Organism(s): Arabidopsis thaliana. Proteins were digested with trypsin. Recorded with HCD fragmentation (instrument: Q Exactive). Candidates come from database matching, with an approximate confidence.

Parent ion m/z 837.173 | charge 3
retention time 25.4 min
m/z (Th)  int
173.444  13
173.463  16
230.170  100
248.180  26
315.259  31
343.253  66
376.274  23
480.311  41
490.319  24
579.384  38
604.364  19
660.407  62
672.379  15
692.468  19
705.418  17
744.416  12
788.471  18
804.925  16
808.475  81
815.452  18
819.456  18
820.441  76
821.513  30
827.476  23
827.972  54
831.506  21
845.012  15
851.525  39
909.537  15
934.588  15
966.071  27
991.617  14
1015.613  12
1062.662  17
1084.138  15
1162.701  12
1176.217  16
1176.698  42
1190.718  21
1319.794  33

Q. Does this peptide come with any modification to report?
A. Yes. Mods: a TMT 6/10/11-plex tag on the N-terminus, a TMT 6/10/11-plex tag on K12 and a TMT 6/10/11-plex tag on K17.

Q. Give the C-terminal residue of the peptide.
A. Residue: lysine (K).

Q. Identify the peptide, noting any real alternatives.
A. {"[+229.1629]-LHVIELGAQPGK[+229.1629]PSFTK[+229.1629]": "near certain, 99%"}

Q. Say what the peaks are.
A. 230.170 whole tag, 315.259 a1+, 343.253 b1+, 376.274 y1+, 480.311 b2+, 579.384 b3+, 660.407 y8++, 692.468 b4+, 788.471 y11++, 808.475 y5+, 821.513 b5+, 831.506 parent-NH3+++, 845.012 y12++, 851.525 b12++, 909.537 y13++, 934.588 b6+, 966.071 y14++, 991.617 b7+, 1015.613 y15++, 1062.662 b8+, 1084.138 y16++, 1190.718 b9+, 1319.794 y8+

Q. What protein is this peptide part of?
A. Clathrin heavy chain 1 (CHC1, Q0WNJ6), residues 242 to 258; it is shared, with other genes numbering 3.

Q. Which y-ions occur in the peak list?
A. y1, y5, y8, y11, y12, y13, y14, y15 and y16.

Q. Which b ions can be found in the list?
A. b1, b2, b3, b4, b5, b6, b7, b8, b9 and b12.